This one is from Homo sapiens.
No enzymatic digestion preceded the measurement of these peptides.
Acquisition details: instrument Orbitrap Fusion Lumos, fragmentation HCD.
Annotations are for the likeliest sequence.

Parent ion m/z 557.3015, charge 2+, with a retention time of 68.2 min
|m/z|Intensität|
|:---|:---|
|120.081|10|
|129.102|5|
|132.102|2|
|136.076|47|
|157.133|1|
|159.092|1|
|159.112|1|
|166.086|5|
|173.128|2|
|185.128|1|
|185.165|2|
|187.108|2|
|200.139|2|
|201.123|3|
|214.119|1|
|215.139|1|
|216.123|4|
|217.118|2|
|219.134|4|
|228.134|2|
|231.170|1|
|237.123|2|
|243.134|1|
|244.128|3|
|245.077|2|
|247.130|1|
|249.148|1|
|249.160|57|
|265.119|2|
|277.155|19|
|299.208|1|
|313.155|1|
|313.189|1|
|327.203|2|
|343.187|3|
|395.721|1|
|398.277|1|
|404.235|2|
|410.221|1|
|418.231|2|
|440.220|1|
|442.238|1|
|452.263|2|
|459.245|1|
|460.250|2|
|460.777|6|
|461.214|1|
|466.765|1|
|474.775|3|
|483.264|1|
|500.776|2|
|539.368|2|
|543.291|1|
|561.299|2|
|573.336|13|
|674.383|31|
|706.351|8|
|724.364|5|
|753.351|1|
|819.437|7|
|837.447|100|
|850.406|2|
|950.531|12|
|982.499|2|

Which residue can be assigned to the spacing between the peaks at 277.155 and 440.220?
The gap is 163.065, which matches tyrosine (Y), residue mass 163.063.

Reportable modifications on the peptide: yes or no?
The answer is no.

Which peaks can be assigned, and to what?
{"y1+ +I": 132.102, "y2+ +D": 247.130, "y5+ +GRL": 573.336, "y6+ +T": 674.383, "y7+ +Y": 837.447, "y8+ +L": 950.531, "b2+ +YL": 277.155, "b3+ +Y": 440.220, "b8+": 982.499, "y7-H2O+": 819.437, "y7-H2O++": 410.221, "y8-H2O++": 466.765, "a2+": 249.160, "int. YT-CO": 237.123, "int. YT": 265.119, "int. GRLD": 442.238, "Imm-Y": 136.076}

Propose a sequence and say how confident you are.
YLYTGRLDI
Match probability: 99%

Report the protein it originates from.
Ankyrin repeat and BTB/POZ domain-containing protein 1 (ABTB1, Q969K4), residues 172 to 180.

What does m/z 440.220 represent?
The peak at m/z 440.220 is b3+: the first 3 residues (YLY), charge 1+.

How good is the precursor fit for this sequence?
The calculated m/z comes out at 557.3006, for an error of +1.6 ppm.

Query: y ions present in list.
y1, y2, y5, y6, y7 and y8.